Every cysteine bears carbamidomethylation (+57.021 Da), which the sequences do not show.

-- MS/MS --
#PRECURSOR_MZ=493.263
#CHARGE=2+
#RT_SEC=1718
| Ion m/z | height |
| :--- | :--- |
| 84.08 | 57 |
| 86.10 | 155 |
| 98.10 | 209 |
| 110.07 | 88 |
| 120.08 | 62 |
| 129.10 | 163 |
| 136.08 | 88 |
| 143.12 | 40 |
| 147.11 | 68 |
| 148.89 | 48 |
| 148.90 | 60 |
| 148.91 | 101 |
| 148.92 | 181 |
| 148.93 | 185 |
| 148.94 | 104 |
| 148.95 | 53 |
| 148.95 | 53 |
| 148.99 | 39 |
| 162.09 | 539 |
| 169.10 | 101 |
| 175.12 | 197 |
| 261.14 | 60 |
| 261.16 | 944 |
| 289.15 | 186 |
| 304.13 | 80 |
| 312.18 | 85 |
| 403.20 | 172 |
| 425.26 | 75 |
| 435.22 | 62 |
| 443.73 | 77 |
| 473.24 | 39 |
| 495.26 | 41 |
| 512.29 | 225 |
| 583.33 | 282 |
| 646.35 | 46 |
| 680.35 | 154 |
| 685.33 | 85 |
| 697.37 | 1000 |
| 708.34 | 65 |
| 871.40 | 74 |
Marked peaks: 86.10 [L/I immonium], 98.10 [a1], 110.07 [H immonium], 136.08 [Y immonium], 175.12 [y1], 261.16 [a2], 289.15 [b2], 312.18 [y2], 403.20 [b3], 425.26 [y3], 495.26 [y4-NH3], 512.29 [y4], 583.33 [y5], 680.35 [y6-NH3], 697.37 [y6]
Shortlist:
1. [+26.0157]-VYNASIHR (prob. 60%)
2. another sequence or form (prob. 40%)
Precursor neutral mass: 984.511 Da

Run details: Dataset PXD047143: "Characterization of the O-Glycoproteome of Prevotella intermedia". Species: Prevotella intermedia ATCC 25611 = DSM 20706. Sample conditions: strain: ATCC 25611. Peptides were generated by digestion with trypsin. Instrument | Orbitrap Fusion Lumos.